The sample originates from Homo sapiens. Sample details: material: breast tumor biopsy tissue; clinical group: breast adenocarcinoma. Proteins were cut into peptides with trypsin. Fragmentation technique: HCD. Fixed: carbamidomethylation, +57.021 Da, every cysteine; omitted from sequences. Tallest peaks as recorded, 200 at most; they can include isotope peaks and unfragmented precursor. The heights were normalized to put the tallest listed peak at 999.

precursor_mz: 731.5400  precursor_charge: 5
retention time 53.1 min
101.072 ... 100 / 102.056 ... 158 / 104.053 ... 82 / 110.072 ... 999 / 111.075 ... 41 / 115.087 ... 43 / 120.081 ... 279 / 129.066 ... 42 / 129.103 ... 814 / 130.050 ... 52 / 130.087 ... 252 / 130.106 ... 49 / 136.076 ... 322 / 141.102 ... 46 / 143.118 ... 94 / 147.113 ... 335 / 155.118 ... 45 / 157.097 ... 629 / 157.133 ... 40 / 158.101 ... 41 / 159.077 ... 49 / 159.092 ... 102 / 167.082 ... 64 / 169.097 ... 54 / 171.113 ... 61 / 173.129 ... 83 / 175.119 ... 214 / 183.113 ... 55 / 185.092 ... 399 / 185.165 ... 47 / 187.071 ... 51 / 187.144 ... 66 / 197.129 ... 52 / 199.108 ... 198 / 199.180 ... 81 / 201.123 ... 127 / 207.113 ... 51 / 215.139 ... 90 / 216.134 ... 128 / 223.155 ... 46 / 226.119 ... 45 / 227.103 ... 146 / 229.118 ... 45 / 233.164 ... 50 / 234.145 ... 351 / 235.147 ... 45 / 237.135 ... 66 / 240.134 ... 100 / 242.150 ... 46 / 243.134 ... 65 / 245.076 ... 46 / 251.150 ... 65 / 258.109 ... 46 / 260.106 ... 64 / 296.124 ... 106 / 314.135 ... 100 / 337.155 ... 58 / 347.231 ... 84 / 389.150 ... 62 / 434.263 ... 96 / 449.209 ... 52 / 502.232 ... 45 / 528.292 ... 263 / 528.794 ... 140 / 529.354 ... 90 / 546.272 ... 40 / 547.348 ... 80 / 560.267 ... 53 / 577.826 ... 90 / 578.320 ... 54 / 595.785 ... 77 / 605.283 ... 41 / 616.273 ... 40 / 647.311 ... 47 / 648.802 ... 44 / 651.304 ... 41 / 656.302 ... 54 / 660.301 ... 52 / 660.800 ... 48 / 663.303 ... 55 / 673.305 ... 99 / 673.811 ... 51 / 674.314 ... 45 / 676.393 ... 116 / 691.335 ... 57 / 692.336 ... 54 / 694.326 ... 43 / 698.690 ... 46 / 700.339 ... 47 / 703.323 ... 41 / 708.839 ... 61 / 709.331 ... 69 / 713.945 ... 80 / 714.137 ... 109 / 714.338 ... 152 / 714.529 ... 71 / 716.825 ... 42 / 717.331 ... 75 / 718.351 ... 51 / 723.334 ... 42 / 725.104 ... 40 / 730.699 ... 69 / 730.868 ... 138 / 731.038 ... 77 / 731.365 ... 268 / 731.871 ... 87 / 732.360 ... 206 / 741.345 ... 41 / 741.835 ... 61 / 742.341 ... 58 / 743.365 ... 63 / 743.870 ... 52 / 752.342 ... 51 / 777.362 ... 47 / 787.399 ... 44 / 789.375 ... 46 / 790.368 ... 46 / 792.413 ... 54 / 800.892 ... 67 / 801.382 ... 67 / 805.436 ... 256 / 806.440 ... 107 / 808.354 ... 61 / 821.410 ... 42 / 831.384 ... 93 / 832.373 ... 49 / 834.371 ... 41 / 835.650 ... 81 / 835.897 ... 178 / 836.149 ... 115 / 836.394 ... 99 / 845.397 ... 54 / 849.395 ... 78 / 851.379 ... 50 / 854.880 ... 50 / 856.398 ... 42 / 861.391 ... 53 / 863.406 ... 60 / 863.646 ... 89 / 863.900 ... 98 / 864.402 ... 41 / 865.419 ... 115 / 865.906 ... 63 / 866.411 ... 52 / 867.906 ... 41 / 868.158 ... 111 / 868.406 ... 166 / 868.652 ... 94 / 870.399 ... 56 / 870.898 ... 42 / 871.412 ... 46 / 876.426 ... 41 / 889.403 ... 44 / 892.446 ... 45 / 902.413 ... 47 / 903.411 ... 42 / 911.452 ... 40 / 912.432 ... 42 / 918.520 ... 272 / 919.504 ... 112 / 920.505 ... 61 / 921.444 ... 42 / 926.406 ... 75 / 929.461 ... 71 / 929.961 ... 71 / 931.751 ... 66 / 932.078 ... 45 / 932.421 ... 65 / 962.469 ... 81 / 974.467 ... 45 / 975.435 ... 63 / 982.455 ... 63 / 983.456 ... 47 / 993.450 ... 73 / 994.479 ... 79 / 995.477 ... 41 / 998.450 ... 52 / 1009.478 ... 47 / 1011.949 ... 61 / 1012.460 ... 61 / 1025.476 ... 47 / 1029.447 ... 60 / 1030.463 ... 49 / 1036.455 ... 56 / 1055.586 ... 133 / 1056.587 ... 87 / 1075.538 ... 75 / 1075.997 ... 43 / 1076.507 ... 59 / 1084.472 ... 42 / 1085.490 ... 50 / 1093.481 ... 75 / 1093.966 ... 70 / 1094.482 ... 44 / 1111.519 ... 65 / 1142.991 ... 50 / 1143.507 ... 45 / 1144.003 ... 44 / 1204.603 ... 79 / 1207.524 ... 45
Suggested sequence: SPEGEQ(deam)EDRPGLHAYEKEDSDEVHLEELSLSK, fair, 80%; SPEGEQEDRPGLHAYEKEDSDEVHLEELSLSK isolated at M+1, speculative, 20%
Observed mass: 3652.664 Da
Marked peaks (top candidate): y1 = 147.11, y2 = 234.15, y3 = 347.23, y4 = 434.26, y5 = 547.35, y6 = 676.39, y7 = 805.44, y8 = 918.52, y9 = 1055.59, y9++ = 528.29, y10++ = 577.83, y13++ = 743.37, y14++ = 800.89, y15++ = 865.42, y16++ = 929.46, y31^5 = 714.14, b2 = 185.09, b3 = 314.14, b12++ = 648.80, b13++ = 717.33, b14+++ = 502.23, b15++ = 834.37, b26+++ = 993.45, b27+++ = 1036.46, y1-H2O = 129.10, y1-NH3 = 130.09, y2-H2O = 216.13, y15-H2O++ = 856.40, b2-H2O = 167.08, b3-H2O = 296.12, a2 = 157.10, internal GL-CO = 143.12, internal EG-CO = 159.08, internal GL = 171.11, internal LS-CO = 173.13, internal LS-H2O = 183.11, internal EG = 187.07, internal PE-CO = 199.11, internal LS = 201.12, internal LE-CO = 215.14, internal LH-CO = 223.16, internal PE = 227.10, internal EV = 229.12, internal VH = 237.14, internal LE = 243.13, internal ED = 245.08, internal LH = 251.15, Imm-E = 102.06, Imm-H = 110.07, Imm-Y = 136.08, Imm-H isotope = 111.08, y1-H2O isotope = 130.11, a2 isotope = 158.10, y2 isotope = 235.15, y9++ isotope = 528.79, y31^5 isotope = 714.34, y13++ isotope = 743.87, y7 isotope = 806.44, y16++ isotope = 929.96, y9 isotope = 1056.59